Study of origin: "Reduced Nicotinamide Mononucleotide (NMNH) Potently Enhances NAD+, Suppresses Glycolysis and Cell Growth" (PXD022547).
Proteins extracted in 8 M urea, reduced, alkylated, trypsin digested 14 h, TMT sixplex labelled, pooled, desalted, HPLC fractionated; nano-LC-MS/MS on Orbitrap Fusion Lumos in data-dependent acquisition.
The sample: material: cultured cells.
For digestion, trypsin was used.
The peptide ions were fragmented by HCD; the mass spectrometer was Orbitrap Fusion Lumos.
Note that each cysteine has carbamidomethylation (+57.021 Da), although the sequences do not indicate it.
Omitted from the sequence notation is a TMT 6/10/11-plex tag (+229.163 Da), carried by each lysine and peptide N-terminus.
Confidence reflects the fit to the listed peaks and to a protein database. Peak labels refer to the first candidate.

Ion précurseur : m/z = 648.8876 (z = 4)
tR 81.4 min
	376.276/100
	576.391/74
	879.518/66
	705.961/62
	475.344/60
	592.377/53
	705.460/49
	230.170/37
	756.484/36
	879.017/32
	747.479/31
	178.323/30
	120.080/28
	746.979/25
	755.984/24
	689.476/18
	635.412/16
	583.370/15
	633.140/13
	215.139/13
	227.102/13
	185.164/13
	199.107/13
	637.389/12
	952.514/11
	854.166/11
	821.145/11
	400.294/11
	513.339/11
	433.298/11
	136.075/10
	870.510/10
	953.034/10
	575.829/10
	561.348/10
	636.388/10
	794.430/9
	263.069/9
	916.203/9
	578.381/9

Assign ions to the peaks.
199.107 (int(PE-CO)); 215.139 (int(TI)); 227.102 (int(PE)); 230.170 (intact tag); 263.069 (int(DM[Oxidation])); 376.276 (y1); 400.294 (b3²⁺); 475.344 (y2); 513.339 (b5²⁺); 576.391 (y3); 583.370 (b7-H2O²⁺); 592.377 (b7²⁺); 689.476 (y4); 705.460 (b9²⁺); 705.961 (b9²⁺ iso1); 746.979 (b10-H2O²⁺); 747.479 (b10-H2O²⁺ iso1); 755.984 (b10²⁺); 756.484 (b10²⁺ iso1); 870.510 (b12-NH3²⁺); 879.017 (b12²⁺); 879.518 (b12²⁺ iso1)

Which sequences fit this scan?
VKIPEGTILTMDM[Oxidation]LTVK
Estimated confidence: 90%
Alternative assignments: VKIPEGTILTM[Oxidation]DMLTVK - 10%
The fragments leave the site open.

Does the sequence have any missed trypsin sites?
1, on the C-terminal side of K2.

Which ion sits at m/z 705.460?
The identity of the m/z 705.460 peak is b9²⁺: the first 9 residues (VKIPEGTIL), charge 2+.

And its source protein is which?
N-acetylneuraminate-9-phosphate synthase (NANS, Q9NR45), residues 299 to 315.

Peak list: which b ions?
b3, b5, b7, b9, b10 and b12.